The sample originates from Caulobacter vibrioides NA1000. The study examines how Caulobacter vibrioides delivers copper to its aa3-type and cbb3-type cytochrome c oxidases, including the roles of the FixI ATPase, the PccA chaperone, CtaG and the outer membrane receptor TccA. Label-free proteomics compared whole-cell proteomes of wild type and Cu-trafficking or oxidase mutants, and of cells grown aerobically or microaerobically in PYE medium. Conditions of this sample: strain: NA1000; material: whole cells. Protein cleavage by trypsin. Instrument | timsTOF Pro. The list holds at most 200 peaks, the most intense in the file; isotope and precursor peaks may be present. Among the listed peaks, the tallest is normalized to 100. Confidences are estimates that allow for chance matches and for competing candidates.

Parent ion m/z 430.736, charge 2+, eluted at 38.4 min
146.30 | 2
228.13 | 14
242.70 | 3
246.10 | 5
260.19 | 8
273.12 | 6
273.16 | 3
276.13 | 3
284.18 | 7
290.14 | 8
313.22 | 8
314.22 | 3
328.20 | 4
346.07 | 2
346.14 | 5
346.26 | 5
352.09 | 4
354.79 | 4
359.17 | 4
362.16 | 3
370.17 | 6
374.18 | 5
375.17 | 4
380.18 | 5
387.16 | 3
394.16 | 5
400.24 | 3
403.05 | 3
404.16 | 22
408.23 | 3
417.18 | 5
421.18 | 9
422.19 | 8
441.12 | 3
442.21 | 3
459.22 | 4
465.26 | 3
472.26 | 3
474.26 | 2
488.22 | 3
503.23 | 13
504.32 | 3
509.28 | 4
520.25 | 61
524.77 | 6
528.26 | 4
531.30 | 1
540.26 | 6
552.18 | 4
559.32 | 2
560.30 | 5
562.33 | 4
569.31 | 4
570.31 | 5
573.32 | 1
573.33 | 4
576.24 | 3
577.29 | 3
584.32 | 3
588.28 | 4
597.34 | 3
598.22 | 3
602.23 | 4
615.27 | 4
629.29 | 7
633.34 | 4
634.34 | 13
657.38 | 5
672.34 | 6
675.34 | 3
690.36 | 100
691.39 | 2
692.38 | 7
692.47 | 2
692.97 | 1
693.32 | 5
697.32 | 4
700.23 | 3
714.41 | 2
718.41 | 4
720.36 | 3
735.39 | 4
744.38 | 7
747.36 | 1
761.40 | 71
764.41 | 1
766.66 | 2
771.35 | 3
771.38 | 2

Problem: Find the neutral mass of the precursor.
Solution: M = (m/z − 1.00728) × 2 = 859.457 Da.

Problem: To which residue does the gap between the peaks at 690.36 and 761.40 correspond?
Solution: The residue mass of alanine (A) is 71.04, which matches the gap of 71.04.

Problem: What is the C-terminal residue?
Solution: Arginine, i.e. R.

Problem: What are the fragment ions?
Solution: 290.14 y2 +DR; 421.18 y3 +M; 520.25 y4 +V; 633.34 y5 +I; 690.36 y6 +G; 761.40 y7 +A; 228.13 b3 +VAG; 273.12 y2-NH3; 404.16 y3-NH3; 503.23 y4-NH3; 672.34 y6-H2O; 744.38 y7-NH3; 346.14 int. VMD; 459.22 int. IVMD

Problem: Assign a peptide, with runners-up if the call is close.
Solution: VAGIVMDR (0.99)

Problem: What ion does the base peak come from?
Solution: Ion: y6. m/z: 690.36. Corresponds to the last 6 residues (GIVMDR), charge 1+.

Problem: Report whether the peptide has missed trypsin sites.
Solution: No, none.